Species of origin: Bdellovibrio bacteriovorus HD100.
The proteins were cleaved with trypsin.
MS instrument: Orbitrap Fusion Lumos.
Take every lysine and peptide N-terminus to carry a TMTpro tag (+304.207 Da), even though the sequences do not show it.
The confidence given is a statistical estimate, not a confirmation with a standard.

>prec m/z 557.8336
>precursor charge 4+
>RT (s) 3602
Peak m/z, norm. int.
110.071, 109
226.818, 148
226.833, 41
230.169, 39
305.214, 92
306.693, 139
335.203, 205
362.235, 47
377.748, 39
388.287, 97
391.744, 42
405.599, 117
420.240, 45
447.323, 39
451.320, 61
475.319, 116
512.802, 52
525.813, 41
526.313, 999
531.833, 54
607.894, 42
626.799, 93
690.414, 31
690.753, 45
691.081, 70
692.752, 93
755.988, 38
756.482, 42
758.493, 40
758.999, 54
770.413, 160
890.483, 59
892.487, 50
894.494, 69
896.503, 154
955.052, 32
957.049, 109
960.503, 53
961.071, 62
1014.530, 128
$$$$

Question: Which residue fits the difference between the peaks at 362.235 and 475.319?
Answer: Between the peaks lies a gap of 113.084, matching leucine or isoleucine (L/I), for which the residue mass is 113.084.

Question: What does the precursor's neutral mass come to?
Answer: 2227.305 Da, found by subtracting 1.00728 from the m/z and multiplying the difference by 4.

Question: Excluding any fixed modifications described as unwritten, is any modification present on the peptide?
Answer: No, nothing to report.

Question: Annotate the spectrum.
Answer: {"y6": 770.413, "y8": 1014.530, "b1": 362.235, "b2": 475.319, "b3++": 306.693, "b4++": 335.203, "b5++": 391.744, "b6++": 607.894, "b6+++": 405.599, "a2": 447.323, "Imm-H": 110.071, "cleaved tag": 305.214}

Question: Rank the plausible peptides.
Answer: GIHGLKPFPQEIQR - secure

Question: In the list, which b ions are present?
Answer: b1, b2, b3, b4, b5 and b6.